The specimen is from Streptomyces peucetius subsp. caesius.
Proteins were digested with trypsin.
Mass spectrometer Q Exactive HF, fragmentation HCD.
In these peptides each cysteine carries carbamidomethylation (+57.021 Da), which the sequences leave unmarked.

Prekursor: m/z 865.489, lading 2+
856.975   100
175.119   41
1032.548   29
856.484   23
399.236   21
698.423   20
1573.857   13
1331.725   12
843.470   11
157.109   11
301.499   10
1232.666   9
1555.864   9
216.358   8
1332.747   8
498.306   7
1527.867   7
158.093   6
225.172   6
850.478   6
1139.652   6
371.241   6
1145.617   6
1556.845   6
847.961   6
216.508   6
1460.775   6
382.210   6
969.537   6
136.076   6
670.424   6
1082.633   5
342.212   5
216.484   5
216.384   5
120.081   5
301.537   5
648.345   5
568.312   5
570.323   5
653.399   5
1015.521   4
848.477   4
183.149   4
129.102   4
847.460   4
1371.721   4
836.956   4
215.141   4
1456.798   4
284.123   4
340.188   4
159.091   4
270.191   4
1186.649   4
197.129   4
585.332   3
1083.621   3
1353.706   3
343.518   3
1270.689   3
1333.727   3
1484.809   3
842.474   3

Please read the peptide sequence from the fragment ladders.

A precursor at m/z 865.489 with charge 2+ means a neutral mass of 1728.963 Da.

The y series goes from the C-terminus, and its starting value is water plus a proton (19.018):
y1 175.119: +156.101 = R
y ion 648.345: +473.226 = a gap, not read here
y ion 848.477: +200.132 = possibly L/I + S, or T + V
y ion 1032.548: +184.071 = possibly P + S
y ion 1145.617: +113.069 = L/I
y ion 1232.666: +87.049 = S
y ion 1331.725: +99.059 = V
y ion 1460.775: +129.050 = E
y ion 1573.857: +113.082 = L/I
Difference between MH+ and the last y ion: 156.11 = R

Reading the b ions from the N-terminus, with a proton (1.007) as the start:
b2 270.191: +269.184 = possibly L/I + R
b3 399.236: +129.045 = E
b4 498.306: +99.070 = V
b5 585.332: +87.026 = S
b6 698.423: +113.091 = L/I
b ion 969.537: +271.114 = possibly D + R
b ion 1082.633: +113.096 = L/I
b ion 1139.652: +57.019 = G
b ion 1270.689: +131.037 = M
b ion 1371.721: +101.032 = T
b ion 1484.809: +113.088 = L/I
b ion 1555.864: +71.055 = A
MH+ less water exceeds the last b ion by 156.10, corresponding to R

Across the two ladders, b 969.537 to the complement of y 848.477: 87.04 = S

The steps fix RLEVSL(184.071 Da)SLGMTLAR, where a mass stands for residues that they leave open. L = Leu or Ile.

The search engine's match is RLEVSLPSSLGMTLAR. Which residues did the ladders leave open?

- PS: calculated 184.085, observed 184.071
Its calculated mass is 1728.956 Da, and the precursor gives 1728.963.

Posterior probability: 0.99
Peak labels: 157.109 y1-H2O, 158.093 y1-NH3, 175.119 y1, 197.129 int. TL-H2O, 215.141 int. TL, 270.191 b2, 342.212 y3-NH3, 371.241 a3, 382.210 b3-NH3, 399.236 b3, 498.306 b4, 568.312 b5-NH3, 570.323 b11++, 585.332 b5, 648.345 y6, 670.424 a6, 698.423 b6, 848.477 y8, 856.484 precursor-H2O++, 856.975 precursor-NH3++, 969.537 b9, 1015.521 y10-NH3, 1032.548 y10, 1082.633 b10, 1139.652 b11, 1145.617 y11, 1232.666 y12, 1270.689 b12, 1331.725 y13, 1353.706 b13-H2O, 1371.721 b13, 1460.775 y14, 1484.809 b14, 1555.864 b15, 1556.845 y15-NH3, 1573.857 y15